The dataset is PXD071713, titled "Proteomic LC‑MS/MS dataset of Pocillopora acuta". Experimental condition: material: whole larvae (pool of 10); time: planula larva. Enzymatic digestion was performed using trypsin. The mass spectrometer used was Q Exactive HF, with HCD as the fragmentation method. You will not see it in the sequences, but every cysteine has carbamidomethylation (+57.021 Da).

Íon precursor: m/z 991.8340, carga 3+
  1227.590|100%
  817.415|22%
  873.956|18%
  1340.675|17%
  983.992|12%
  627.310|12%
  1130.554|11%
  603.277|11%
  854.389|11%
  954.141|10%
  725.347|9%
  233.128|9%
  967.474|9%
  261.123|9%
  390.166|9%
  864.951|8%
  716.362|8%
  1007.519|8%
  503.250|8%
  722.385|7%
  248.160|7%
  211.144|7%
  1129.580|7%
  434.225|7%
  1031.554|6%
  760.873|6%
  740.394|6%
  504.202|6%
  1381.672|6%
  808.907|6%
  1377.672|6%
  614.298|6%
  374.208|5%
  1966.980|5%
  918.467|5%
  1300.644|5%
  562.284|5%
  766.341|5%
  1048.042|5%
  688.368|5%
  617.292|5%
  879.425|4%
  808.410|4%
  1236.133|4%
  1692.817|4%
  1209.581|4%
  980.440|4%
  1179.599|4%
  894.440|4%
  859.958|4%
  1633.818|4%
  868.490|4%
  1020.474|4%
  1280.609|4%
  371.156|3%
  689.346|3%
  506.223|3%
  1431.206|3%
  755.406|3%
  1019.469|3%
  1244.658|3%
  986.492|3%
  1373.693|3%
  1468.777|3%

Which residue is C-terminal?
K (lysine).

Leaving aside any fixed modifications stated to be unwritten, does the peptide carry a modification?
Nope.

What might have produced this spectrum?
IPYENVYKPGTDQKLPYIEYQGETK, 99%

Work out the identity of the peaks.
1227.590 = y10; 817.415 = b14^2; 873.956 = b15^2; 1340.675 = y11; 983.992 = y17^2; 627.310 = internal-PGTDQK; 603.277 = internal-PYENV; 854.389 = y7; 954.141 = y24^3; 725.347 = y6; 233.128 = internal-PY-28; 967.474 = y8; 261.123 = internal-PY; 390.166 = internal-PYE; 864.951 = b15-18^2; 716.362 = b6; 1007.519 = b8; 503.250 = b4; 248.160 = y2; 211.144 = b2; 1129.580 = y19^2; 434.225 = y4; 808.907 = b14-17^2; 1377.672 = b12; 614.298 = y10^2; 374.208 = b3; 1966.980 = y17; 1300.644 = y22^2; 562.284 = y5; 766.341 = internal-PYENVY; 1048.042 = y18^2; 688.368 = a6; 617.292 = b5; 879.425 = b7; 808.410 = b14-18^2; 1236.133 = y21^2; 1209.581 = y10-18; 1633.818 = b14; 371.156 = internal-PGTD; 506.223 = internal-YENV; 1468.777 = y12